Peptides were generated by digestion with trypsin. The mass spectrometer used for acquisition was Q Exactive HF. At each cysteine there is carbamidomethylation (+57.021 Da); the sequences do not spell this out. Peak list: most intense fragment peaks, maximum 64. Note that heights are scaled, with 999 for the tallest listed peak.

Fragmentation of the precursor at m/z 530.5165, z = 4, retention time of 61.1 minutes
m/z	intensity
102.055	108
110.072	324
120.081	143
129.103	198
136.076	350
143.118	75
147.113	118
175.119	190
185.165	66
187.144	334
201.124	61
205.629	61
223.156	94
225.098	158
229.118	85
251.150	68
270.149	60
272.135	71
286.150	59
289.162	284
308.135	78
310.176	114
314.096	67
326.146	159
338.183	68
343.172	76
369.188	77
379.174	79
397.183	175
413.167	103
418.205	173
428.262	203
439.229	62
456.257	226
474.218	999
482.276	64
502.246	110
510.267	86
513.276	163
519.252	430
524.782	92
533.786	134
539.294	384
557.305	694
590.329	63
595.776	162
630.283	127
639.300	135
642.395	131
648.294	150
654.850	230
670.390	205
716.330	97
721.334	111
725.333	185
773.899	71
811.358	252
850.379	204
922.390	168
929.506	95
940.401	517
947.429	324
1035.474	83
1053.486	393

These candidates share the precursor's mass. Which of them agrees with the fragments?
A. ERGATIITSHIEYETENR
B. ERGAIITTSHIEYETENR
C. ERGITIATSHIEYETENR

Choose C, ERGITIATSHIEYETENR.

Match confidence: 98%
Annotation: 175.12 y1, 289.16 y2, 418.21 y3, 519.25 y4, 648.29 y5, 811.36 y6, 940.40 y7, 1053.49 y8, 595.78 y9++, 725.33 y12++, 286.15 b2, 343.17 b3, 456.26 b4, 557.31 b5, 670.39 b6, 929.51 b9, 533.79 b10++, 590.33 b11++, 654.85 b12++, 272.14 y2-NH3, 630.28 y5-H2O, 922.39 y7-H2O, 1035.47 y8-H2O, 716.33 y12-H2O++, 326.15 b3-NH3, 439.23 b4-NH3, 539.29 b5-H2O, 270.15 b5-H2O++, 524.78 b10-H2O++, 102.06 a1, 428.26 a4, 642.40 a6, 223.16 internal-HI-CO, 225.10 internal-SH, 251.15 internal-HI, 338.18 internal-SHI, 397.18 internal-ATSH, 110.07 imm H, 136.08 imm Y